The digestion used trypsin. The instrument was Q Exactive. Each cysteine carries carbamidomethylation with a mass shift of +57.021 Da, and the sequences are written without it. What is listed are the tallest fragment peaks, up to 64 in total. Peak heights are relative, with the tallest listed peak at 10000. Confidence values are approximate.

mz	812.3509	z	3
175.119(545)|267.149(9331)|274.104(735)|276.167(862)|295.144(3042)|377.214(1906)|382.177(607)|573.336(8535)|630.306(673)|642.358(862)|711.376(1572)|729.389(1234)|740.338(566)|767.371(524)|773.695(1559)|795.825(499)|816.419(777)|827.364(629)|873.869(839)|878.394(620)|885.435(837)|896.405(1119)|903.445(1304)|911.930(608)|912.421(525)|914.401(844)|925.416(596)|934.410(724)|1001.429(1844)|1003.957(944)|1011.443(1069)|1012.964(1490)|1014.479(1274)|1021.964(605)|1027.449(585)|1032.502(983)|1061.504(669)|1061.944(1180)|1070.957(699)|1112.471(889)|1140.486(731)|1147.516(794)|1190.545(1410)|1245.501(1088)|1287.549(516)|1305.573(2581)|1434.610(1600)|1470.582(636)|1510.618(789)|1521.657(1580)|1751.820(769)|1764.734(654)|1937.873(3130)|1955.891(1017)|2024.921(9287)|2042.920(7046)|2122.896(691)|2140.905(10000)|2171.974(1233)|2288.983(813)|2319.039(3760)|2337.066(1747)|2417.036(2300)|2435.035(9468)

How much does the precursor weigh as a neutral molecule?
2434.031 Da, i.e. (m/z − 1.00728) × 3.

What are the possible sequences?
FFSDALKDHEDESSSS(ph)PVTTR
Estimated confidence: 0.98

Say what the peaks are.
* 175.119 = y1
* 267.149 = a2
* 274.104 = SDA internal
* 276.167 = y2
* 295.144 = b2
* 377.214 = y3
* 382.177 = b3
* 573.336 = y5
* 642.358 = y6-H3PO4
* 729.389 = y7-H3PO4
* 740.338 = y6
* 816.419 = y8-H3PO4
* 827.364 = y7
* 903.445 = y9-H3PO4
* 914.401 = y8
* 934.410 = y16++
* 1001.429 = y9
* 1021.964 = y19-H3PO4++
* 1027.449 = y18++
* 1032.502 = y10-H3PO4
* 1061.504 = b9
* 1061.944 = y19-H2O++
* 1070.957 = y19++
* 1112.471 = y10-H2O
* 1147.516 = y11-H3PO4
* 1190.545 = b10
* 1245.501 = y11
* 1287.549 = b11-H2O
* 1305.573 = b11
* 1434.610 = b12
* 1521.657 = b13
* 1764.734 = b16-H3PO4
* 1955.891 = y18-H3PO4
* 2042.920 = y19-H3PO4
* 2122.896 = y19-H2O
* 2140.905 = y19
* 2435.035 = parent

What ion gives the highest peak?
m/z 2140.905 is y19: the last 19 residues (SDALKDHEDESSSSPVTTR), charge 1+.